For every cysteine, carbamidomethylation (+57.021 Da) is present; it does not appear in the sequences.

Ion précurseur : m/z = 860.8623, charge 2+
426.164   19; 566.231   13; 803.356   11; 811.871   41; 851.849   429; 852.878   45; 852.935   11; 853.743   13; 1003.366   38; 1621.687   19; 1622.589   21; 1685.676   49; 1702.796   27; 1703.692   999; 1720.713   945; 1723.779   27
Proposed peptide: QQEGFKPNY[+79.9663]MENR 60% or anything else 40%
Peaks accounted for: 1720.713 = parent, 851.849 = parent-H2O^2, 811.871 = parent-H3PO4^2, 1003.366 = y7, 426.164 = b4-NH3, 566.231 = y8^2

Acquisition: Sample source (organism): Homo sapiens. Conditions of this sample: strain: HEK293T; material: cell lysate; extract: TiO2 phosphopeptide enrichment. The proteins had been digested by trypsin.